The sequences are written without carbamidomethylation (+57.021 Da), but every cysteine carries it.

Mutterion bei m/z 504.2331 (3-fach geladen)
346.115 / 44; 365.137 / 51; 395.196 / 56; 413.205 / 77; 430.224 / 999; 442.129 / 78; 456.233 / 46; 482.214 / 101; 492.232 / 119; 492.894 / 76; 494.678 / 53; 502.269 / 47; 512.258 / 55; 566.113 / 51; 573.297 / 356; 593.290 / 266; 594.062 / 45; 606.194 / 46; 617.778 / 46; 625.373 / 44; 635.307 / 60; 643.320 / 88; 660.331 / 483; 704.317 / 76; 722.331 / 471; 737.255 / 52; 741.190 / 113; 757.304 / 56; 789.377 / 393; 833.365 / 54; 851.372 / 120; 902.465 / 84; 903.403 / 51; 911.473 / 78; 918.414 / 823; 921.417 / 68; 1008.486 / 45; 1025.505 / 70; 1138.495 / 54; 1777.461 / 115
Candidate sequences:
1. KPEFASEEYPEGK [99%]
Precursor mass error: -14.1 ppm; Precursor neutral mass: 1509.677 Da
Peaks accounted for:
b7++: 395.20
y4-NH3: 413.21
y4: 430.22
b4: 502.27
b5: 573.30
y5: 593.29
b6: 660.33
y6-H2O: 704.32
y6: 722.33
b7: 789.38
y7-H2O: 833.37
y7: 851.37
b8: 918.41
y10-H2O: 1138.50

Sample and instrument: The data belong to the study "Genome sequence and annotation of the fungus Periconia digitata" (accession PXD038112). The material is from Periconia digitata. The protease used was trypsin. The mass spectrometer used for acquisition was timsTOF Pro.